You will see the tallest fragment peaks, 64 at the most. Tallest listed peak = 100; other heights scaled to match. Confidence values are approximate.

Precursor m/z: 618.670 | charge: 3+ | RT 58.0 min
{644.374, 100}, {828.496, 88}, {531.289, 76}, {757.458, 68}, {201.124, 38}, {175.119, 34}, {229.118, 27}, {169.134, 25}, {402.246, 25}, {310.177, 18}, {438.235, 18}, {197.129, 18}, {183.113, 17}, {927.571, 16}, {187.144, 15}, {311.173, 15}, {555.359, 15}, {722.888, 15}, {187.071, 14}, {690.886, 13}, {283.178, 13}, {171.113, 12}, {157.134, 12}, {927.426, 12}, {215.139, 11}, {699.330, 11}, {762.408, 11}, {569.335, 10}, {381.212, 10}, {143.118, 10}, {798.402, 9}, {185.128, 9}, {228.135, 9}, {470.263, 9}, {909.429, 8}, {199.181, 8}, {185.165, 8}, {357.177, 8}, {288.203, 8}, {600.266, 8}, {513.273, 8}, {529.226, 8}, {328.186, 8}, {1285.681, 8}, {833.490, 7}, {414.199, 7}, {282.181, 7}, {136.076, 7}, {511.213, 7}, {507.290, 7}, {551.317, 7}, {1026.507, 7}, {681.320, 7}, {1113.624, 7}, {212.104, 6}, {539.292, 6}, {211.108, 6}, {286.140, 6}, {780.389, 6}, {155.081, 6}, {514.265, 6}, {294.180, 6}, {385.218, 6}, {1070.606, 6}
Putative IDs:
1) EVVAGLGDGEVALLENLR [high]
Mods: none; Calculated monoisotopic mass: 1852.9894 Da; Explained intensity: 71%; Protein: Phosphoglycerate kinase (pgk, Q0RH06); Protein's organism: Frankia alni; Neutral mass: 1852.988 Da; Order not fixed by the main ion series: E1-V2, A4-L6, G7-D8
Fragment annotation: 175.119 = y1, 288.203 = y2, 402.246 = y3, 531.289 = y4, 644.374 = y5, 757.458 = y6, 828.496 = y7, 927.571 = y8, 1113.624 = y10, 1285.681 = y12, 229.118 = b2, 328.186 = b3, 569.335 = b6, 798.402 = b9, 1026.507 = b11, 385.218 = y3-NH3, 513.273 = y4-H2O, 514.265 = y4-NH3, 690.886 = y13-H2O 2+, 211.108 = b2-H2O, 310.177 = b3-H2O, 381.212 = b4-H2O, 438.235 = b5-H2O, 551.317 = b6-H2O, 780.389 = b9-H2O, 909.429 = b10-H2O, 201.124 = a2, 143.118 = int VA-CO, 157.134 = int AL-CO, 171.113 = int VA, 185.128 = int AL, 187.071 = int GE, 228.135 = int NL, 286.140 = int LGD, 357.177 = int LEN, 470.263 = int LLEN

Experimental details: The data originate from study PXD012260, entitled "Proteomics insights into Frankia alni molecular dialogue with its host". The specimen is from Frankia alni ACN14a. Enzyme: trypsin. Instrument = Q Exactive.